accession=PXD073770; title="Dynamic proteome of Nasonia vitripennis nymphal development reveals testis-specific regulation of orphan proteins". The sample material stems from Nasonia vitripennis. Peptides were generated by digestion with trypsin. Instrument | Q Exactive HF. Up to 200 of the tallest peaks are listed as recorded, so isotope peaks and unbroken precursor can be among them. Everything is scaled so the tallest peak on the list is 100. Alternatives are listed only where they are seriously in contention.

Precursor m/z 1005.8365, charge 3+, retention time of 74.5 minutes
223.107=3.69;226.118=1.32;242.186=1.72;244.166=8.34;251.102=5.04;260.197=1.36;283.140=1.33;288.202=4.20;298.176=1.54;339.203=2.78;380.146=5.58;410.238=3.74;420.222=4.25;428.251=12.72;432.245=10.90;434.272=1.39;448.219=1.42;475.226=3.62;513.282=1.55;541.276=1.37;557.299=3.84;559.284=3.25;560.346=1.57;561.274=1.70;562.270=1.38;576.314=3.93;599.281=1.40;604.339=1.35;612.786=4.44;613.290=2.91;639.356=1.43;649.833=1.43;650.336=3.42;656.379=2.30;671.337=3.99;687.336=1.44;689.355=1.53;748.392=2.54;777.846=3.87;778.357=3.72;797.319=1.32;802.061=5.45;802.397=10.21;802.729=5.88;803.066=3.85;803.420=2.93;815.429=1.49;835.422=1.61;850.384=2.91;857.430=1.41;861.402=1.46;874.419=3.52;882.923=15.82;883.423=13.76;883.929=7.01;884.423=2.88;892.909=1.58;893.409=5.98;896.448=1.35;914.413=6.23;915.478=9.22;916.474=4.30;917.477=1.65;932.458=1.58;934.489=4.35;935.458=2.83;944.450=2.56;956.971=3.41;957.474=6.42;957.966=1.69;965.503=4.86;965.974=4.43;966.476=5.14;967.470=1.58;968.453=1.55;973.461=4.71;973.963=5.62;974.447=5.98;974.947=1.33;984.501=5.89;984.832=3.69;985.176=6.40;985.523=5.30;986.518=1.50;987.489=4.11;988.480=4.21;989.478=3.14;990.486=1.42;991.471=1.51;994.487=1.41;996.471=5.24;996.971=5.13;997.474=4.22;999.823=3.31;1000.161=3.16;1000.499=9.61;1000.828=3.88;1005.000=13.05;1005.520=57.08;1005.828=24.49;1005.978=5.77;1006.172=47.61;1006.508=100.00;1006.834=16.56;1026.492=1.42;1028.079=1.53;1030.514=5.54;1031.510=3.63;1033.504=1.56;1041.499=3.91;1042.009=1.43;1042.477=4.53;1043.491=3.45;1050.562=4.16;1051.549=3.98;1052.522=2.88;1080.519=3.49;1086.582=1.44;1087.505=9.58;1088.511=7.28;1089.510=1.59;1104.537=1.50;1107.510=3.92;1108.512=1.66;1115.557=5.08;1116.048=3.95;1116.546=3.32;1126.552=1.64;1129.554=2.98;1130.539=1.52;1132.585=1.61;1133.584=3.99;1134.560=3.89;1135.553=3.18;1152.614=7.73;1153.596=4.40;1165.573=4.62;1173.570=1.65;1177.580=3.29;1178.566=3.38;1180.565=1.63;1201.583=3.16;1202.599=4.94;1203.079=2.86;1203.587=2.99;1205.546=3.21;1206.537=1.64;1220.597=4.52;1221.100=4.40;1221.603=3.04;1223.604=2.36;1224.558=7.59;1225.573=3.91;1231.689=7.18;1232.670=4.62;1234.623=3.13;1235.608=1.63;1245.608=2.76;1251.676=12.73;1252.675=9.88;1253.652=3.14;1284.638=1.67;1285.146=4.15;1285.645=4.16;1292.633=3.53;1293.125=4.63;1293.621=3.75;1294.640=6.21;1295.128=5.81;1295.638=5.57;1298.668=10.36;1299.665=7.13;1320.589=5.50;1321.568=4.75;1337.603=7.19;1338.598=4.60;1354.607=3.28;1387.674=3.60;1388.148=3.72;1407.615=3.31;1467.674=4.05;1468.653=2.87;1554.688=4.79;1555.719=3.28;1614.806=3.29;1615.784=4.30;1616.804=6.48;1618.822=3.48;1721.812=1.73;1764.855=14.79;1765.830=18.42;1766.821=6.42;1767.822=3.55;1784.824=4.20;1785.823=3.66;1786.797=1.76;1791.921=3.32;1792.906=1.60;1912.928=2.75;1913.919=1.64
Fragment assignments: y2 244.166, y4 428.251, y5 557.299, y8 915.478, y10 1087.505, y11 1224.558, y11++ 612.786, y13 1467.674, y14 1554.688, y14++ 777.846, y16 1764.855, y16++ 882.923, y17++ 932.458, y19++ 1041.499, y21++ 1134.560, y23++ 1220.597, y26++ 1387.674, b2 242.186, b5 576.314, b7 748.392, b8 835.422, b9 934.489, b11 1152.614, b12 1251.676, b16++ 803.420, b17 1791.921, b22++ 1173.570, b24++ 1294.640, y4-H2O 410.238, y16-NH3++ 874.419, b5-NH3 559.284, b12-NH3 1234.623, b19-H2O++ 984.501, prec-H2O+++ 999.823, internal PIS 298.176, internal IGYN 448.219, internal PISGW 541.276, y11++ 13C 613.290, y16++ 13C 883.423, y16++ 13C2 883.929, y16++ 13C3 884.423, y8 13C 916.474, y8 13C2 917.477, prec-H2O+++ 13C 1000.161, prec-H2O+++ 13C2 1000.499, prec-H2O+++ 13C3 1000.828, y19++ 13C 1042.009, y10 13C 1088.511, y10 13C2 1089.510, y23++ 13C 1221.100, y23++ 13C2 1221.603, y11 13C 1225.573, b12 13C 1252.675
Call: KIGYNTASVAFVPISGWHGDNMLEPSPK [0.99]
Modifications: none
Elemental formula: C137H207N35O40S
Precursor mass error: -2.8 ppm
Share of listed intensity explained: 26%
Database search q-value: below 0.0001
Source protein: Elongation factor 1-alpha (100114989, A0A7M7G2S6)
Precursor neutral mass: 3014.488 Da
Order not fixed by the main ion series: K1-I2, G3-N5, T6-A7, A10-F11, P13-I14, G19-D20, N21-M22, P25-S26, P27-K28